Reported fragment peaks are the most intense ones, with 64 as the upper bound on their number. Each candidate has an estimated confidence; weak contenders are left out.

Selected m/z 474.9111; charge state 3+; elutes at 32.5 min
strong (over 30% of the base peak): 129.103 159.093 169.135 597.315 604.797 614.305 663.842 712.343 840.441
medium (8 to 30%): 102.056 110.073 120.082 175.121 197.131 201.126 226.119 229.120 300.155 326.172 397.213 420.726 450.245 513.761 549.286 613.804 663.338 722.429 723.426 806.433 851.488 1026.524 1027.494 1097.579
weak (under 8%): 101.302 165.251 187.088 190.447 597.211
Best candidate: PVEAWKDFQFR
Match confidence: 99%
Modifications: none | Elemental formula: C68H95N17O17 | Source protein: Flagellar Assembly Protein A N-terminal region domain-containing protein (DEACI_0234, A0A8S0WHV0) | Residues: 310-320 | Species: Acididesulfobacillus acetoxydans | Neutral mass: 1421.711 Da | Peptide ends: one end was not made by the enzyme
Fragment assignments: 175.121 y1; 450.245 y3; 597.315 y4; 712.343 y5; 840.441 y6; 420.726 y6^2+; 1026.524 y7; 513.761 y7^2+; 549.286 y8^2+; 613.804 y9^2+; 663.338 y10^2+; 197.131 b2; 326.172 b3; 397.213 b4; 604.797 y9-H2O^2+; 169.135 a2; 201.126 internal VE-CO; 229.120 internal VE; 300.155 internal VEA; 102.056 imm E; 120.082 imm F; 159.093 imm W; 614.305 y9^2+ isotope; 663.842 y10^2+ isotope

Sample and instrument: Sample organism: Acididesulfobacillus acetoxydans. Digestion was done with trypsin. Mass spectrometer: Orbitrap Exploris 480. Fragmentation method: HCD.